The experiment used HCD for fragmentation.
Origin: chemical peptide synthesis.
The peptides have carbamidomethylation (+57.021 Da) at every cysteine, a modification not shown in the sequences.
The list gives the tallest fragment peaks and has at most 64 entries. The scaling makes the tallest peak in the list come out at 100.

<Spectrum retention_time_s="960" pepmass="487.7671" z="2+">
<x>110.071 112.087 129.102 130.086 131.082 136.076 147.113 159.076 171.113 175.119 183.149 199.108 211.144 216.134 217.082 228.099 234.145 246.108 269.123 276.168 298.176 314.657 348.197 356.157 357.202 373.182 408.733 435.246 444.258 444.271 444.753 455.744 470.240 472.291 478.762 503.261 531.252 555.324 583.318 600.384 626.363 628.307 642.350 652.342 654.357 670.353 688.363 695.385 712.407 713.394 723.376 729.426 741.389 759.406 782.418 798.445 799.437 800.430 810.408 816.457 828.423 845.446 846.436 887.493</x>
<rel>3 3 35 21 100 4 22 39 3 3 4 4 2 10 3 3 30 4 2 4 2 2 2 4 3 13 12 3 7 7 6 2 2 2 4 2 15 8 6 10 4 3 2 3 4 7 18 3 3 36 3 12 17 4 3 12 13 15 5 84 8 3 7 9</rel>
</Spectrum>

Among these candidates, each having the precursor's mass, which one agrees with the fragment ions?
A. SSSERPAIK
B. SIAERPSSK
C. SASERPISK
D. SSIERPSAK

C
A count of matched b and y ions gives 4 for A, 7 for B, 14 for C and 5 for D.

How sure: 0.99
Fragment annotation: y1 +K (147.113), y2 +S (234.145), y5 +RPI (600.384), y6 +E (729.426), y7 +S (816.457), y7²⁺ (408.733), y8 +A (887.493), b2 +SA (159.076), b3 +S (246.108), b5 +ER (531.252), b6 +P (628.307), b6²⁺ (314.657), b7 +I (741.389), b8 +S (828.423), y1-H2O (129.102), y1-NH3 (130.086), y2-H2O (216.134), y7-H2O (798.445), y7-NH3 (799.437), y8-H2O²⁺ (435.246), b3-H2O (228.099), b7-H2O (723.376), b8-H2O (810.408), a2 (131.082), a5 (503.261), a7 (713.394), a8 (800.430), precursor-H2O²⁺ (478.762), PI-CO internal (183.149), PI internal (211.144), SE internal (217.082), PIS internal (298.176), SER internal (373.182), immonium R-NH3 (112.087)